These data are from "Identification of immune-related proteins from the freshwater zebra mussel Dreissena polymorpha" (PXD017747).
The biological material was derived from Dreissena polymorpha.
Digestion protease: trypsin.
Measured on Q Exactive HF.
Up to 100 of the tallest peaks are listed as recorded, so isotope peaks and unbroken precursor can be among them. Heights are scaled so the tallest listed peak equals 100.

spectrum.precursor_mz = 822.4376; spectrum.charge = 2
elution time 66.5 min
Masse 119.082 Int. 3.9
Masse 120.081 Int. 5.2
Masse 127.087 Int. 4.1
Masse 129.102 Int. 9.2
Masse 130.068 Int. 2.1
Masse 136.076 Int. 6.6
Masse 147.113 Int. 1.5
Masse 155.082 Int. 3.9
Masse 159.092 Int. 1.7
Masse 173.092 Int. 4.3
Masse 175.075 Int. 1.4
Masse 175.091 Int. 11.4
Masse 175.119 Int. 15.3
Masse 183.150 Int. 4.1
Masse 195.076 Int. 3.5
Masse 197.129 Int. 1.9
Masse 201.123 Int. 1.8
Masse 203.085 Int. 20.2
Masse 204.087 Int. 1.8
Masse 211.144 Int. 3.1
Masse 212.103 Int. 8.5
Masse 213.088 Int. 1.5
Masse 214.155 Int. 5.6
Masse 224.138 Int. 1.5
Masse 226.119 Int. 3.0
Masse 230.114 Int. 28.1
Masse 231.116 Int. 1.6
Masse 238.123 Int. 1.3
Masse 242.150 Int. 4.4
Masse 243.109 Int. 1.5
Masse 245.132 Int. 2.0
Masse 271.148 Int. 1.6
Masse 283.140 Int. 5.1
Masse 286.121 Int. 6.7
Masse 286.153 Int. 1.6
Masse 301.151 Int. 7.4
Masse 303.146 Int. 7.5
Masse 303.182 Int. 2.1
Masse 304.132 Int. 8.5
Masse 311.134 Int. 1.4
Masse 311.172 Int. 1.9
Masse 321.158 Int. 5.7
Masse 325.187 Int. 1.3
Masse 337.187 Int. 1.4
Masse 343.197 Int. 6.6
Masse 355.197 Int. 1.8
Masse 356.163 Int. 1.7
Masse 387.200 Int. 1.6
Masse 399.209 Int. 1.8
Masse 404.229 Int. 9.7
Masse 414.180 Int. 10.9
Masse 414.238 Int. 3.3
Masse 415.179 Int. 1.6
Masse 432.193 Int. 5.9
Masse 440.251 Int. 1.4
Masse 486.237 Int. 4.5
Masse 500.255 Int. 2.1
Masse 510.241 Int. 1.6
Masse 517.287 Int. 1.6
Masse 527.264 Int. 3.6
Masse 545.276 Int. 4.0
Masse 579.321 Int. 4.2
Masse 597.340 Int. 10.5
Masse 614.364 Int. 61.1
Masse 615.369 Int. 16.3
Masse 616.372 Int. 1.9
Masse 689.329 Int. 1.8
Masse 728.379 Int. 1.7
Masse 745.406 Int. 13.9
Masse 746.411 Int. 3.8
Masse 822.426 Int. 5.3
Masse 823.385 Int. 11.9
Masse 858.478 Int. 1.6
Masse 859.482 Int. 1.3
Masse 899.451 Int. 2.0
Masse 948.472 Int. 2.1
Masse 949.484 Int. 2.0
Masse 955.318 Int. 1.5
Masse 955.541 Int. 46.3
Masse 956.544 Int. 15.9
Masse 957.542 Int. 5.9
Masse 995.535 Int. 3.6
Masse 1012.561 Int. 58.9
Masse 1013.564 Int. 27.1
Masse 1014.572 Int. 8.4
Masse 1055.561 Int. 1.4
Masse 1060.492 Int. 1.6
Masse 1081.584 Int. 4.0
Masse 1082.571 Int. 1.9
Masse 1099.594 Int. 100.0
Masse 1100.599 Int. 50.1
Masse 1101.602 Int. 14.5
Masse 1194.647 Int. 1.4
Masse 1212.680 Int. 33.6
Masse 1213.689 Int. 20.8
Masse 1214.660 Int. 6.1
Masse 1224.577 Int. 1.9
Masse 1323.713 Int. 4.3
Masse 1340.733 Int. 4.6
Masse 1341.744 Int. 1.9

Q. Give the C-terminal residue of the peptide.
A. Arginine, written R.

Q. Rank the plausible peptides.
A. MATQLSGPLMPITQR - almost certain, 99%

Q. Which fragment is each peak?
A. 127.087: int(GP-CO), 155.082: int(GP), 173.092: int(AT), 175.091: a2+, 175.119: y1+, 183.150: int(PL-CO), 201.123: int(LS), 203.085: b2+, 204.087: b2+ M+1, 211.144: int(PL), 212.103: int(TQ-H2O), 214.155: int(QL-CO), 230.114: int(TQ), 231.116: int(TQ) M+1, 242.150: int(QL), 245.132: int(LM), 283.140: int(ATQ-H2O), 286.121: b3-H2O+, 286.153: y2-NH3+, 301.151: int(ATQ), 303.182: y2+, 304.132: b3+, 325.187: int(TQL-H2O), 343.197: int(TQL), 355.197: int(LSGP), 387.200: y3-NH3+, 399.209: int(GPLM), 404.229: y3+, 414.180: b4-H2O+, 414.238: int(ATQL), 415.179: b4-H2O+ M+1, 432.193: b4+, 440.251: int(PITQ), 527.264: b5-H2O+, 545.276: b5+, 597.340: y5-NH3+, 614.364: y5+, 615.369: y5+ M+1, 616.372: y5+ M+2, 689.329: b7+, 728.379: y6-NH3+, 745.406: y6+, 746.411: y6+ M+1, 858.478: y7+, 859.482: y7+ M+1, 955.541: y8+, 956.544: y8+ M+1, 957.542: y8+ M+2, 995.535: y9-NH3+, 1012.561: y9+, 1013.564: y9+ M+1, 1014.572: y9+ M+2, 1081.584: y10-H2O+, 1082.571: y10-NH3+, 1099.594: y10+, 1100.599: y10+ M+1, 1101.602: y10+ M+2, 1212.680: y11+, 1213.689: y11+ M+1, 1323.713: y12-NH3+, 1340.733: y12+, 1341.744: y12+ M+1